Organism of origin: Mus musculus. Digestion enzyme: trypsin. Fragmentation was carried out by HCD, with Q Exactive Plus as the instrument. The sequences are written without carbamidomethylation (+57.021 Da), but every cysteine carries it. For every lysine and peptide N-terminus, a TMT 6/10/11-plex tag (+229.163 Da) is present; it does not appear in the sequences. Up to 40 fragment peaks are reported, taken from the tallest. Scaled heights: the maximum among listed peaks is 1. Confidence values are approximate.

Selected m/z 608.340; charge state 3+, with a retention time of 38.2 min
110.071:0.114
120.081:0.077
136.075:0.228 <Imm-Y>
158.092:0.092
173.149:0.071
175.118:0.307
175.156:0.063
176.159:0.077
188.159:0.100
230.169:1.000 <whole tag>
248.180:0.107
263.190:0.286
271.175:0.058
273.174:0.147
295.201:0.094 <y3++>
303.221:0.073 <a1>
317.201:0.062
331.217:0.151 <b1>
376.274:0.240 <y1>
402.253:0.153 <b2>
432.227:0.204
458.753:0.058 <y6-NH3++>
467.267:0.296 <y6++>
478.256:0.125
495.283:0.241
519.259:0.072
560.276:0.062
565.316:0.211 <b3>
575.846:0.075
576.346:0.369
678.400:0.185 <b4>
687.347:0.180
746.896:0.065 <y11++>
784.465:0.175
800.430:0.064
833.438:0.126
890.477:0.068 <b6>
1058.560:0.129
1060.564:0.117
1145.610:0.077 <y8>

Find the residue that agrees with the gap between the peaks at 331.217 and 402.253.
The spacing comes out at 71.036. That corresponds to alanine (A), residue mass 71.037.

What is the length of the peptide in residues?
Length: 12 residues.

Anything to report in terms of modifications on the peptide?
No, nothing to report.

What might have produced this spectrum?
TAYLPDNTEGRK
Estimated confidence: 99%

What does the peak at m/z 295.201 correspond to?
At m/z 295.201: y3++, corresponding to the last 3 residues (GRK), charge 2+.

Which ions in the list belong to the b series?
b1, b2, b3, b4 and b6.

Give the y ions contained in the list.
y1, y3, y6, y8 and y11.